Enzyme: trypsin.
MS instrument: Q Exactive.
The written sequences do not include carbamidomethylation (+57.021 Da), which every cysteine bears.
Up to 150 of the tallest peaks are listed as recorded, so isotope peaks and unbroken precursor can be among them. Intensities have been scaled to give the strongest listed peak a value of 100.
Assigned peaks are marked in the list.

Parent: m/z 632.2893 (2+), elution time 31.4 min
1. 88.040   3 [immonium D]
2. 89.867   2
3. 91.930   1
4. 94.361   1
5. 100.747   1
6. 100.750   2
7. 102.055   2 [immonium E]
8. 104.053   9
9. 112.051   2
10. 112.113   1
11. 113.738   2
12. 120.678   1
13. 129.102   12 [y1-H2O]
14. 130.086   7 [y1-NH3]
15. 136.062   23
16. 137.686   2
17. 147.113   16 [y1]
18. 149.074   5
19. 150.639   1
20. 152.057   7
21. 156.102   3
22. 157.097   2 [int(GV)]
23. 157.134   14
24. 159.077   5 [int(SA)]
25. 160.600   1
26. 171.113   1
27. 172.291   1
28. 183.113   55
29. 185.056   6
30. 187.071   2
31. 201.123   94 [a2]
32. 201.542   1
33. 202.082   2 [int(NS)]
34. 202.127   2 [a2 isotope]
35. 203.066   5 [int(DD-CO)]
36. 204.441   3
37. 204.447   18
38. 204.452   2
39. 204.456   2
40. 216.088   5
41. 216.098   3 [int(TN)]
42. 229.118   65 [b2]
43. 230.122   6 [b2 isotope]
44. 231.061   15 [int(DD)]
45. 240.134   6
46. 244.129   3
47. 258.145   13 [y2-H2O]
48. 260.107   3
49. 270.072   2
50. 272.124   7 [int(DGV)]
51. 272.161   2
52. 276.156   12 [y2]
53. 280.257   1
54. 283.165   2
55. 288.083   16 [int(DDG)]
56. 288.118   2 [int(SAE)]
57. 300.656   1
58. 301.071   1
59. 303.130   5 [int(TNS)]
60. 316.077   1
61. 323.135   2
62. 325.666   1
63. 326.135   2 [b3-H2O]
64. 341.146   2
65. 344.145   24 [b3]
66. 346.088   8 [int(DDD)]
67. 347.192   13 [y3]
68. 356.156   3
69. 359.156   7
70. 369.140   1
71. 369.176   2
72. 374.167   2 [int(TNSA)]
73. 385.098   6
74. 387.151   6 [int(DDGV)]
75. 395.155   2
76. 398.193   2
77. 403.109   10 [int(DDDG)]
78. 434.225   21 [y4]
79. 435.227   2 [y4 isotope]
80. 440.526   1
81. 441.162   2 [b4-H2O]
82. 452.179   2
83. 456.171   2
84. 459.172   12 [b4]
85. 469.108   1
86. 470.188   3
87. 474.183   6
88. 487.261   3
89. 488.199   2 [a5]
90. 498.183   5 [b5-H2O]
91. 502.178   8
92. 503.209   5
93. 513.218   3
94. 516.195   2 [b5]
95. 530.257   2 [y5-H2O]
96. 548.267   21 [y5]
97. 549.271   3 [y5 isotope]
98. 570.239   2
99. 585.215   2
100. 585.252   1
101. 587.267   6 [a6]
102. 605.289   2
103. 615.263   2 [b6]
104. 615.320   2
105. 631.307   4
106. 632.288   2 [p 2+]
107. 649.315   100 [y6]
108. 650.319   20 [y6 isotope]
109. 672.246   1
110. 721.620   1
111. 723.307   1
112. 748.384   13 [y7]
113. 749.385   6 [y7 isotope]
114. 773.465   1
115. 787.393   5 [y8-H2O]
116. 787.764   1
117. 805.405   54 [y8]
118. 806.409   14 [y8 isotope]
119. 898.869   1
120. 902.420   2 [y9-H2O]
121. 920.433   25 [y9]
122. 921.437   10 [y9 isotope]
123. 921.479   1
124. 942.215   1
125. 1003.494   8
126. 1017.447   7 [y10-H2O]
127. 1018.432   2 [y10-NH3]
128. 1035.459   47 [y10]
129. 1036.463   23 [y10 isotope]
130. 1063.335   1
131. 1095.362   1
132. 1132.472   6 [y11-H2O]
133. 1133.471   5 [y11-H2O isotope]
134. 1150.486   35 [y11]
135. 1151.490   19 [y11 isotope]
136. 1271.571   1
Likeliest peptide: LDDDGVTNSAEK
P(correct): 0.99
Modified residues: none
Formula: C50H82N14O24
Theoretical neutral mass: 1262.5626 Da
Bond coverage: 11 of 11